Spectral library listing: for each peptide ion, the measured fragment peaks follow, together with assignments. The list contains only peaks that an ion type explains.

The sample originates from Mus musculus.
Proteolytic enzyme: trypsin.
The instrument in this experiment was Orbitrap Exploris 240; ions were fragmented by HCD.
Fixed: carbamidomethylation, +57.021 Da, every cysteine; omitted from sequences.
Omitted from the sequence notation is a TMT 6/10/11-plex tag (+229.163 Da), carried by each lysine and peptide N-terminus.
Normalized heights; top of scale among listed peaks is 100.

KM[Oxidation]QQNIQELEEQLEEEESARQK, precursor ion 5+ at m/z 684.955
215.136	11	internal-EL-CO
230.166	21	tag ion
240.094	9	internal-QE-H2O
241.078	18	internal-EE-H2O
243.130	13	internal-EL
258.105	15	internal-QE
259.089	7	internal-EE
372.171	6	internal-ELE
376.270	14	y1
409.750	18	y5(2+)
431.759	8	b3(2+)
474.270	18	y6(2+)
495.785	13	b4(2+)
504.327	10	y2
538.786	24	y7(2+)
552.807	78	b5(2+)
603.310	48	y8(2+)
609.348	64	b6(2+)
658.824	14	y9-H2O(2+)
667.830	100	y9(2+)
673.376	47	b7(2+)
724.370	62	y10(2+)
729.382	6	b8-NH3(2+)
737.896	97	b8(2+)
779.393	6	y11-H2O(2+)
779.887	19	y11-NH3(2+)
788.397	20	y11(2+)
794.436	21	b9(2+)
843.912	14	y12-H2O(2+)
852.920	32	y12(2+)
858.956	24	b10(2+)
908.437	6	y13-H2O(2+)
908.933	12	y13-NH3(2+)
917.438	25	y13(2+)
923.479	16	b11(2+)
1334.656	6	y9
Confidence: very strong, 99%

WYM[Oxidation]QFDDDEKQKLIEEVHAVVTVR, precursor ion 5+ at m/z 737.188
110.070	100	imm. H
120.079	12	imm. F
136.074	4	imm. Y
159.089	8	imm. W
173.126	4	internal-VT-CO
175.116	17	y1
181.106	4	internal-HA-CO
201.120	4	internal-VT
209.100	7	internal-HA
230.166	22	tag ion
237.131	4	internal-VH
257.157	4	y2-NH3
358.203	4	y3-NH3
375.229	7	y3
388.248	6	a1
391.232	17	y7(2+)
416.243	10	b1
440.765	3	y8(2+)
474.296	24	y4
551.310	11	a2
573.363	44	y5
579.304	19	b2
644.399	73	y6
662.340	7	b3-CH4SO
726.335	8	b3
781.455	17	y7
790.400	6	b4-CH4SO
854.392	5	b4
894.489	3	y19(3+)
934.799	13	b16(3+)
1138.604	4	y10
Confidence: very strong, 99%